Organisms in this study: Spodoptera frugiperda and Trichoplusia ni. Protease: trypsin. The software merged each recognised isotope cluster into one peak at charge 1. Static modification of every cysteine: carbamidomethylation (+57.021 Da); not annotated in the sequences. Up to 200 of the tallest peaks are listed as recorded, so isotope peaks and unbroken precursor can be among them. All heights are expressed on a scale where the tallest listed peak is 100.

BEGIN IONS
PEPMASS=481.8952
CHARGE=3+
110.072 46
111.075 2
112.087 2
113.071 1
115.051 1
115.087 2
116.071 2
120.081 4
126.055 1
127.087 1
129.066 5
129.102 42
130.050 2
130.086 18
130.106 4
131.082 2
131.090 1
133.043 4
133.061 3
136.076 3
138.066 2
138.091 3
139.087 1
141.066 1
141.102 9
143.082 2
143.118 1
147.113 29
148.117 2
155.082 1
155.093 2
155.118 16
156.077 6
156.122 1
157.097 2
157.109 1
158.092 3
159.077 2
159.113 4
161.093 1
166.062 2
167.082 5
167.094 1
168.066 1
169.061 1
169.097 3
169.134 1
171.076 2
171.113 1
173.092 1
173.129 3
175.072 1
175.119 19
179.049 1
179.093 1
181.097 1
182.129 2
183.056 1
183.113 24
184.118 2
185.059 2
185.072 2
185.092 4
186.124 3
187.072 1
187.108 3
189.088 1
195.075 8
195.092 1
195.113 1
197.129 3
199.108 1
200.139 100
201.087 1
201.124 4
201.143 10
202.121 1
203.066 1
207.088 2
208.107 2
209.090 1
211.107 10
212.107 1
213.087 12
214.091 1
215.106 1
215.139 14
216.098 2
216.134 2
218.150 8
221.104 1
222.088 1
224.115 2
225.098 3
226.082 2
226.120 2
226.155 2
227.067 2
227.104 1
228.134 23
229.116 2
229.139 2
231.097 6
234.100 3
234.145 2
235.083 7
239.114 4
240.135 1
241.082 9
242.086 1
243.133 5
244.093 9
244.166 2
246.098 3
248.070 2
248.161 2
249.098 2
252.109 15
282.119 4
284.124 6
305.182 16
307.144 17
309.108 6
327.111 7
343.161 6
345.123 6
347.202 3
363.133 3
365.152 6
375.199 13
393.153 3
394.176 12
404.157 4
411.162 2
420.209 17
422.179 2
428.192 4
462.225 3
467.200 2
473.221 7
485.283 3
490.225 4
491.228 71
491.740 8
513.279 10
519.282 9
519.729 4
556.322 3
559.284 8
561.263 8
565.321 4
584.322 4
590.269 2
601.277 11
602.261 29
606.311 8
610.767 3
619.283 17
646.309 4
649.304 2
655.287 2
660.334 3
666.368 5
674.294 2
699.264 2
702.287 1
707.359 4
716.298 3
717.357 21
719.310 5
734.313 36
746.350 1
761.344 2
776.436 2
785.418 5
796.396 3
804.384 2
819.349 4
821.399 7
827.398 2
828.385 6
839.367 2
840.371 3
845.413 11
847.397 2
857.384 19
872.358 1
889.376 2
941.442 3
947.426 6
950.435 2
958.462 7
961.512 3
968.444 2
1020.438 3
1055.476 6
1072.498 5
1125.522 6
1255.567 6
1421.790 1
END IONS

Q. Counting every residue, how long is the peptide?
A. 13 residues.

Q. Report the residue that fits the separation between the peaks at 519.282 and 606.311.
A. For a gap of 87.029, the match is serine (S), with residue mass 87.032.

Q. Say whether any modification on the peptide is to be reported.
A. No, none to report.

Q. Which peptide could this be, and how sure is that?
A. EEINHNTSVDSAK (high, 99%)

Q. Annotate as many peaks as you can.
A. immonium H = 110.07, immonium H isotope = 111.08, y1-H2O = 129.10, y1-NH3 = 130.09, y1-H2O isotope = 130.11, y1-NH3 isotope = 131.09, y1 = 147.11, y1 isotope = 148.12, y2-H2O = 200.14, y2-NH3 = 201.12, y2-H2O isotope = 201.14, y2 = 218.15, a2 = 231.10, b2-H2O = 241.08, b2-H2O isotope = 242.09, y3 = 305.18, y4 = 420.21, int NHNT = 467.20, y5 = 519.28, y6 = 606.31, y12-NH3++ = 649.30, y7 = 707.36, b6-H2O = 719.31, y8-NH3 = 804.38, y8 = 821.40, y9-NH3 = 941.44, y9 = 958.46, y10-NH3 = 1055.48, y10 = 1072.50

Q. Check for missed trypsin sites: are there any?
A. It has none.

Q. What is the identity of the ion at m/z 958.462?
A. m/z 958.462 corresponds to y9, i.e. the last 9 residues (HNTSVDSAK), charge 1+.